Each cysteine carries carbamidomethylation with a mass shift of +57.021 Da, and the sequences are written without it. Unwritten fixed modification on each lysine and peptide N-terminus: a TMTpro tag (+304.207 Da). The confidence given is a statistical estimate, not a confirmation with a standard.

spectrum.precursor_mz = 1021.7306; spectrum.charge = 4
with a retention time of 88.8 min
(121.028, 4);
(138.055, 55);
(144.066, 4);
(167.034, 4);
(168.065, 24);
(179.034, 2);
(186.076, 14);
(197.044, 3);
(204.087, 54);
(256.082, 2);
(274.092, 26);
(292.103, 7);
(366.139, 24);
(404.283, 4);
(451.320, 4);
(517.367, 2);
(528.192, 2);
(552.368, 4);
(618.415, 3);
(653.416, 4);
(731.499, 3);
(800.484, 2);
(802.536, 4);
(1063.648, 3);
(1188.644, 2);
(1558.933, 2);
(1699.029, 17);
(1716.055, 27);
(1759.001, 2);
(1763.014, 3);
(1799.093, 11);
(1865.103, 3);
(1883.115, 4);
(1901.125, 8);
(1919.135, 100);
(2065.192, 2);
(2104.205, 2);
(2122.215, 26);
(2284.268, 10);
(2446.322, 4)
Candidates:
1. VLTLANFTTK with an N-glycan of about 2368 Da, composition not settled | 90%
Neutral mass: 4082.893 Da
Interpreted peaks:
(121.028, 4) = unknown;
(138.055, 55) = HexNAc fragment oxonium;
(144.066, 4) = HexNAc fragment oxonium;
(167.034, 4) = unknown;
(168.065, 24) = HexNAc-2H2O oxonium;
(179.034, 2) = unknown;
(186.076, 14) = HexNAc-H2O oxonium;
(197.044, 3) = unknown;
(204.087, 54) = HexNAc oxonium;
(256.082, 2) = unknown;
(274.092, 26) = NeuAc-H2O oxonium;
(292.103, 7) = NeuAc oxonium;
(366.139, 24) = HexHexNAc oxonium;
(404.283, 4) = b1;
(451.320, 4) = y1;
(517.367, 2) = b2;
(528.192, 2) = Hex2HexNAc oxonium;
(552.368, 4) = y2;
(618.415, 3) = b3;
(653.416, 4) = y3;
(731.499, 3) = b4;
(800.484, 2) = y4;
(802.536, 4) = b5;
(1063.648, 3) = b7;
(1188.644, 2) = unknown;
(1558.933, 2) = unknown;
(1699.029, 17) = unknown;
(1716.055, 27) = Y0;
(1759.001, 2) = unknown;
(1763.014, 3) = unknown;
(1799.093, 11) = unknown;
(1865.103, 3) = unknown;
(1883.115, 4) = unknown;
(1901.125, 8) = unknown;
(1919.135, 100) = Y1;
(2065.192, 2) = Y1+Fuc;
(2104.205, 2) = unknown;
(2122.215, 26) = Y2;
(2284.268, 10) = Y3;
(2446.322, 4) = Y4

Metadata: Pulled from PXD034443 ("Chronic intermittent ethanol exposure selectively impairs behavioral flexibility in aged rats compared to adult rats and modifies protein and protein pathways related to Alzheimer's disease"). Sample from Rattus norvegicus. Recorded for this sample: material: hippocampus; time: young adult (8 weeks old at start); tmt mix: ethanol gavage and water gavage rats; fraction: 16. For digestion, trypsin was used. Measurements were performed with Q Exactive HF as the instrument.